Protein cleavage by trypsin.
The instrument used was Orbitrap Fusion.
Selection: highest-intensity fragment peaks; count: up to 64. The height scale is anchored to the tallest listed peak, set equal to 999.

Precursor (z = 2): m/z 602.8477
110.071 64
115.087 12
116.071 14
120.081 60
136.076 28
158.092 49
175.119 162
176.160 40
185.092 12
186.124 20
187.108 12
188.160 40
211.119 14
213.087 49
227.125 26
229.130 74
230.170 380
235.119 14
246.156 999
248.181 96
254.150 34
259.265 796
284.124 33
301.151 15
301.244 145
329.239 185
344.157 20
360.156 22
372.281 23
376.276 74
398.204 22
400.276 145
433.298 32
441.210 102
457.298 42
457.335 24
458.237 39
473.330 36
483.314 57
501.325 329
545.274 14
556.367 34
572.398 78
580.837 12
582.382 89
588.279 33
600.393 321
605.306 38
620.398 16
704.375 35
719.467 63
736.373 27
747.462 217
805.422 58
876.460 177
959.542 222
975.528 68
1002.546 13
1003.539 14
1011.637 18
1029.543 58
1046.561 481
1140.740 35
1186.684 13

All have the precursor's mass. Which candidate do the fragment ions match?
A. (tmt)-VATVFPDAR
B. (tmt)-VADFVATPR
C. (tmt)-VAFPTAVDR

Select A ((tmt)-VATVFPDAR). Matches among the b and y ions: 13 for A, 5 for B and 5 for C.

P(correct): 0.99
Identified fragments:
  120.081 F immonium
  158.092 y1-NH3
  175.119 y1
  185.092 internal PD-CO
  213.087 internal PD
  229.130 y2-NH3
  230.170 whole tag
  246.156 y2
  284.124 internal PDA
  301.244 a1
  329.239 b1
  344.157 y3-NH3
  360.156 internal FPD
  372.281 a2
  400.276 b2
  441.210 y4-NH3
  458.237 y4
  473.330 a3
  483.314 b3-H2O
  501.325 b3
  572.398 a4
  582.382 b4-H2O
  588.279 y5-NH3
  600.393 b4
  605.306 y5
  704.375 y6
  719.467 a5
  747.462 b5
  805.422 y7
  876.460 y8
  959.542 b7